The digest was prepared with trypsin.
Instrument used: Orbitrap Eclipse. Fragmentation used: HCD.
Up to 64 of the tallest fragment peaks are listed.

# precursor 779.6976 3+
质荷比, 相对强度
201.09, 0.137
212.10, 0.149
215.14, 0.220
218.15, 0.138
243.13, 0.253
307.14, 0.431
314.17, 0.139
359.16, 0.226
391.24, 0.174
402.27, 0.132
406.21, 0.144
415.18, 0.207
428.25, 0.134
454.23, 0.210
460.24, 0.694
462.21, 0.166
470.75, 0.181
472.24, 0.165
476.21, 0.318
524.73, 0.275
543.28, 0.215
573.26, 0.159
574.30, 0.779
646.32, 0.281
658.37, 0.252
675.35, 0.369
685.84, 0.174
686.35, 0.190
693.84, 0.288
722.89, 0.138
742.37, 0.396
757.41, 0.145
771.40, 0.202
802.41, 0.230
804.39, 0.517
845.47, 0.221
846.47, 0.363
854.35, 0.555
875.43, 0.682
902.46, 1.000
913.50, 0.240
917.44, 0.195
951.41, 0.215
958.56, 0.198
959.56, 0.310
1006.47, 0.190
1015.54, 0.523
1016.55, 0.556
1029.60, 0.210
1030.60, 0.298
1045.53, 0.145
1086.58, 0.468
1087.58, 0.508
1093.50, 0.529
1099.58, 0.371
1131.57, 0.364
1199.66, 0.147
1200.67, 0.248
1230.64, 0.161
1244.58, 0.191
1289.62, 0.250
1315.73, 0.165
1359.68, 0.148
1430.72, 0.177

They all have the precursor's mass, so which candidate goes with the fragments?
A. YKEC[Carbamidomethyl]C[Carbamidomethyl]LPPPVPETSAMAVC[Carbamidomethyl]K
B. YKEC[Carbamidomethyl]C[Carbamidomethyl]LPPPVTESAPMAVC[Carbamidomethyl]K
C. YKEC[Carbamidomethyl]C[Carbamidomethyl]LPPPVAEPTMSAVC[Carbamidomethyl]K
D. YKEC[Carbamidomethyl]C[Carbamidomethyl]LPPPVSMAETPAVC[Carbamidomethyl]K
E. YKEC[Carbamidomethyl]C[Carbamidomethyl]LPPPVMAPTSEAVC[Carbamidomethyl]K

It is D, YKEC[Carbamidomethyl]C[Carbamidomethyl]LPPPVSMAETPAVC[Carbamidomethyl]K. Match counts for b and y ions: 12 for A, 12 for B, 12 for C, 17 for D and 12 for E.

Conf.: 99%
Annotation:
ion	m/z
y2	307.14
PPPV internal	391.24
y3	406.21
b7(2+)	476.21
b8(2+)	524.73
b9(2+)	573.26
y5	574.30
y6	675.35
y13(2+)	693.84
y14(2+)	742.37
y7	804.39
b6	854.35
y8	875.43
b7	951.41
y9	1006.47
y10	1093.50
b10	1244.58
y12	1289.62
Likely co-fragmented peptide: KAEVTLDGVWPTDK (2+), giving b4 428.25, y4 460.24, y5 646.32, b7 757.41, y7 802.41, b9 913.50, y8 917.44, b10 1099.58, y10 1131.57, y11 1230.64, y12 1359.68, y13 1430.72